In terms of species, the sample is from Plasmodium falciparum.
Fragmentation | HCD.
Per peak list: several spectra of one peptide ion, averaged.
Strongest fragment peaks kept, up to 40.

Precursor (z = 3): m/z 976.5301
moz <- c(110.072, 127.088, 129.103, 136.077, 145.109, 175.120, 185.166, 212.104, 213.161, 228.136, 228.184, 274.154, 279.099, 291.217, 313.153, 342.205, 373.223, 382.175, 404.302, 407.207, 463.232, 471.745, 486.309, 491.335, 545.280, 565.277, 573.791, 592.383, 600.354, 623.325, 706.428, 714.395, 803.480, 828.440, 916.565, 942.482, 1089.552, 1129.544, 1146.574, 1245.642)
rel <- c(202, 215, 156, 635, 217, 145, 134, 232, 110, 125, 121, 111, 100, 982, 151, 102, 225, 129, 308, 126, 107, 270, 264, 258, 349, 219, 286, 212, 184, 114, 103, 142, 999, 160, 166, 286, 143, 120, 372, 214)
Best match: (+144.10)-EVLNNNNFGVVIIDYYLPNTSIK(+144.10)
Conf.: confident
Mods: an iTRAQ 4-plex tag on the N-terminus and an iTRAQ 4-plex tag on K23 | Chemical formula: C129[13C]6H211N31[15N]2O39 | Calculated mass: 2926.5684 Da | Taxon: Plasmodium falciparum
Labelled peaks: 291.217 is y1, 404.302 is y2, 491.335 is y3, 592.383 is y4, 706.428 is y5, 803.480 is y6, 916.565 is y7, 274.154 is b1, 373.223 is b2, 486.309 is b3, 600.354 is b4, 714.395 is b5, 828.440 is b6, 942.482 is b7, 1089.552 is b8, 1146.574 is b9, 1245.642 is b10, 1129.544 is b9-NH3, 185.166 is internal-VL-CO, 212.104 is internal-PN, 213.161 is internal-VL, 228.136 is internal-LN, 279.099 is internal-DY, 313.153 is internal-PNT, 342.205 is internal-IID, 136.077 is imm. Y, 145.109 is whole tag